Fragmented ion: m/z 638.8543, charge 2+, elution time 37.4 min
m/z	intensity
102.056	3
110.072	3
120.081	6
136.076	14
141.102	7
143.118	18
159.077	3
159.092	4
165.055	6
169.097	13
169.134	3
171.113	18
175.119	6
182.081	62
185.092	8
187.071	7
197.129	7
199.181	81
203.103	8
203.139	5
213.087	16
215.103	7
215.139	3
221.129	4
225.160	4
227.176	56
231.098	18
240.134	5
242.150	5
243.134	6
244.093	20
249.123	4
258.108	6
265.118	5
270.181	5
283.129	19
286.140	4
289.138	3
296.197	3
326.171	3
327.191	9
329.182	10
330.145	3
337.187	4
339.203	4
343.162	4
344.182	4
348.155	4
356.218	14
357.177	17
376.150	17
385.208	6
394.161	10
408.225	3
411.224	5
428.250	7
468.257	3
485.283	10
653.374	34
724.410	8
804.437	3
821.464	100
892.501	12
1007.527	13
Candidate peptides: {"GLVDAPAPAPAAAR": "99%"}
Calculated mass: 1275.6935 Da | Intensity explained: 33% | Bond coverage: 8 of 13 | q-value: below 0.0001 | Source protein: Synapsin-2 (SYN2, Q92777) | Taxon: Homo sapiens | Measured neutral mass: 1275.694 Da | Termini: one end was not made by the enzyme | Residues the ladder does not order: G1-L2, P8-A9, P10-A13
Annotation: y9 821.464; y7 653.374; a2 143.118; b2 171.113; y11 1007.527; y10 892.501; y5 485.283; y7(2+) 327.191; y8 724.410; b4 385.208; y1 175.119; b3 270.181; APA internal 240.134; APAP internal 337.187; VDA internal 286.140; y5-NH3 468.257; PAPAA internal 408.225; y9-NH3 804.437

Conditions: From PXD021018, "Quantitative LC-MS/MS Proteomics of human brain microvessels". The sample originates from Homo sapiens. Experimental condition: material: brain microvessels; extract: tryptic peptides (FASP). The sample was digested using trypsin. Tandem mass spectra were obtained on Q Exactive HF by means of HCD fragmentation.